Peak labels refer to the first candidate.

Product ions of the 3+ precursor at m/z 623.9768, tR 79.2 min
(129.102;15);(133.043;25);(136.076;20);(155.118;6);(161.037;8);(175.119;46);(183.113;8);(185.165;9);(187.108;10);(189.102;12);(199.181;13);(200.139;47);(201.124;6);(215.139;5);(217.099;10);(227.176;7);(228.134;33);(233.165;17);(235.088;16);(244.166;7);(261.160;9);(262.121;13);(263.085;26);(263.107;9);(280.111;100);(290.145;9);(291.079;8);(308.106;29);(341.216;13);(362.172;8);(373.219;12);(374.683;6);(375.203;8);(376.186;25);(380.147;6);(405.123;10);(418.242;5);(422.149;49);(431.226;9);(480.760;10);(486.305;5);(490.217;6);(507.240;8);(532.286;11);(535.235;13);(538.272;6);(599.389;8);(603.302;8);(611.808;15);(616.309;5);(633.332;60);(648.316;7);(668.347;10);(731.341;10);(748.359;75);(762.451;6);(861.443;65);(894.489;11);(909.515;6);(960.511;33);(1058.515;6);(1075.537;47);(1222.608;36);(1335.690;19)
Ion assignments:
* 133.043 = a1
* 175.119 = y1
* 199.181 = internal IL-CO
* 200.139 = internal NI-CO
* 227.176 = internal IL
* 228.134 = internal NI
* 233.165 = internal LF-CO
* 261.160 = internal LF
* 262.121 = internal FN
* 280.111 = a2
* 290.145 = y2
* 308.106 = b2
* 341.216 = internal NIL
* 362.172 = internal FDV
* 374.683 = y6++
* 375.203 = internal FNI
* 376.186 = internal LFD
* 405.123 = b3-NH3
* 418.242 = y3
* 422.149 = b3
* 431.226 = y7++
* 480.760 = y8++
* 507.240 = a4
* 532.286 = y4
* 535.235 = b4
* 538.272 = y9++
* 611.808 = y10++
* 616.309 = y5-NH3
* 633.332 = y5
* 648.316 = b5
* 668.347 = y11++
* 748.359 = y6
* 861.443 = y7
* 960.511 = y8
* 1058.515 = y9-NH3
* 1075.537 = y9
* 1222.608 = y10
* 1335.690 = y11
Proposed sequence: C(cam)FNILFDVIDTNKDR, near certain, 99%
Mods: carbamidomethylation on C1
Calculated mass: 1868.9091 Da
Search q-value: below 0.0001
From protein: EF-hand domain-containing protein (DPMN_065613, A0A9D3YSH6)
Protein positions: 98-112
Organism: Dreissena polymorpha
Order not shown by the fragments: C1-F2

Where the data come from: Organism(s): Dreissena polymorpha. Protease used: trypsin. Run on Q Exactive.